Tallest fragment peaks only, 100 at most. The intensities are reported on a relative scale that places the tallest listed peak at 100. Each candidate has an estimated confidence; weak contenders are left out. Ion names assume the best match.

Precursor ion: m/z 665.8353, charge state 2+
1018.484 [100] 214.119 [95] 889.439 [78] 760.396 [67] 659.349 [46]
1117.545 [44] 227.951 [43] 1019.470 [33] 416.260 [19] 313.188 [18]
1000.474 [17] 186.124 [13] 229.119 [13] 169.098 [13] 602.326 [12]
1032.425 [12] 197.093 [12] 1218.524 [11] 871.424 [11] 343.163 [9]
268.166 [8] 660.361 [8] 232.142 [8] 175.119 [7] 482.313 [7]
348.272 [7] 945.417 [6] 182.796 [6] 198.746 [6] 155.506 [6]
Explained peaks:
ion	m/z
y1 +R	175.119
y2 +G	232.142
y4 +AL	416.260
y6 +GE	602.326
y7 +G	659.349
y8 +T	760.396
y9 +E	889.439
y10 +E	1018.484
y11 +V	1117.545
b2 +VN	214.119
b3 +V	313.188
y9-H2O	871.424
y10-H2O	1000.474
b2-NH3	197.093
a2	186.124
internal VE	229.119
internal NVE	343.163
Sequence: VNVEETGGEALGR
ID confidence: very strong, 99%
Alternatives: nothing close
PTMs: none
Molecular formula: C54H91N17O22
Precursor mass error: +2.7 ppm
Cleavages seen: 9 of 12
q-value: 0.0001
Residues whose order the peaks leave open: V1-N2, G8-E9, A10-L11

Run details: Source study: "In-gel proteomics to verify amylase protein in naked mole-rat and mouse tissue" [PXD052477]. Organisms in this study: Mus musculus and Heterocephalus glaber. Digestion enzyme: trypsin. The instrument in this experiment was Orbitrap Exploris 480; ions were fragmented by HCD.